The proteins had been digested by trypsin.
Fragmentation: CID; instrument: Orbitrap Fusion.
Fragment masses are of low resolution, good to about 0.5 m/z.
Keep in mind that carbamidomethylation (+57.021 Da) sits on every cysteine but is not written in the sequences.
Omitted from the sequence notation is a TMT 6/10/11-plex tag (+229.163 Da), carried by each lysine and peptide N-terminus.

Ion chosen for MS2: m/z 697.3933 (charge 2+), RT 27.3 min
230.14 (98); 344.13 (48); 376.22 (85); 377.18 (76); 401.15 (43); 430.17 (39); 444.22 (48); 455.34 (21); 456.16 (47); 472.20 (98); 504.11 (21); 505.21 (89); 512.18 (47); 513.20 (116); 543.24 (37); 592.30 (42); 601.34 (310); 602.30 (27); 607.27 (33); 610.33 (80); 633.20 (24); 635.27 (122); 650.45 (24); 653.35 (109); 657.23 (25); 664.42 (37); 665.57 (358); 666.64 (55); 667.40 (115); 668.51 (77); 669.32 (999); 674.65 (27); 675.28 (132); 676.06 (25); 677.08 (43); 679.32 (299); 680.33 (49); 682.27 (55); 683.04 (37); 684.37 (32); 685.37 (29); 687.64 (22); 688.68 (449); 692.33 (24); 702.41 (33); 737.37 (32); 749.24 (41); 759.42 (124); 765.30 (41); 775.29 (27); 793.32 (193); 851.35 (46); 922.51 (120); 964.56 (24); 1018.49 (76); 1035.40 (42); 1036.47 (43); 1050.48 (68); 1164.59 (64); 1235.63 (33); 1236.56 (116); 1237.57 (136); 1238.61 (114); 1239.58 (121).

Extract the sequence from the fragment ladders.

For the precursor at m/z 697.3933 in charge state 2+, the neutral mass is 1392.772 Da.

The y series goes from the C-terminus, and its starting value is water plus a proton (19.018):
y1 376.22: +357.20 = K(+229.16)
y3 601.34: +225.12 = maybe P + Q; order not shown
y4 702.41: +101.07 = T
y5 759.42: +57.01 = G
y6 922.51: +163.09 = Y
y? 1050.48: +127.97 = maybe Q, or A + G; order not shown
Gap from the last y ion to MH+: 343.30 = N with the terminal +229.16

We read the b series from the N-terminus, starting from a proton (1.007):
b1 344.13: +343.12 = N with the terminal +229.16
b2 401.15: +57.02 = G
b3 472.20: +71.05 = A
b4 635.27: +163.07 = Y
b5 692.33: +57.06 = G
b6 793.32: +100.99 = T
b8 1018.49: +225.17 = maybe P + Q; order not shown
Remaining mass between the last b ion and MH+ - H2O: 357.28 = K(+229.16)

Result: NGAYGT[gap 225.17]K, incomplete where a mass is shown.

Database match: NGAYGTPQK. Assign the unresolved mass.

Gap 225.17 -> PQ (225.111)
Calculated mass 1392.777 Da; observed 1392.772 Da.

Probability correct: 99%
What each peak is: b1 (344.13); y1 (376.22); b2 (401.15); a3 (444.22); b3-17 (455.34); b3 (472.20); y3 (601.34); y3+i (602.30); a4 (607.27); b4 (635.27); b5-17 (675.28); y4-18 (684.37); precursor-18(2+) (688.68); b5 (692.33); y4 (702.41); y5 (759.42); b6-18 (775.29); b6 (793.32); y6 (922.51); b8 (1018.49); y8 (1050.48)